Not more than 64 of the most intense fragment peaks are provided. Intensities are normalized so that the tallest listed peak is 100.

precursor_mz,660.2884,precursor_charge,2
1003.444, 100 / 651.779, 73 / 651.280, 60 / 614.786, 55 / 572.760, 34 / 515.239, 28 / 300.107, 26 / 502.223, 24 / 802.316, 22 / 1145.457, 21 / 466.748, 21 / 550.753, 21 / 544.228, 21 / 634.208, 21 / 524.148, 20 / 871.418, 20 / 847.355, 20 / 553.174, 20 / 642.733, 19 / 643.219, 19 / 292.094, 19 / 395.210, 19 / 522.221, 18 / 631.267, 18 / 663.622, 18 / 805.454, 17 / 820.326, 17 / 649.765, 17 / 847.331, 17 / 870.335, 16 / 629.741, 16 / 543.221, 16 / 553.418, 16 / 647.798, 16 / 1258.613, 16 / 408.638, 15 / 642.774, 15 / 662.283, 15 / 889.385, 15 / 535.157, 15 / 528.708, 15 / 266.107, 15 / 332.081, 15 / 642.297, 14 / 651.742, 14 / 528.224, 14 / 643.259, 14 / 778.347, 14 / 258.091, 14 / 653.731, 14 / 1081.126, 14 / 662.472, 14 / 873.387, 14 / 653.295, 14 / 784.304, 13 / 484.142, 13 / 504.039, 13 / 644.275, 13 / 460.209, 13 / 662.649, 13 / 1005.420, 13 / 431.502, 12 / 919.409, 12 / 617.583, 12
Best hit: none found

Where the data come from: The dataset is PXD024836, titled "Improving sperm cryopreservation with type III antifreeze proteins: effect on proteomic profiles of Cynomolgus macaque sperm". Recorded for this sample: organism: Macaca fascicularis; material: sperm. Proteolysis: trypsin. Instrument of acquisition: timsTOF Pro.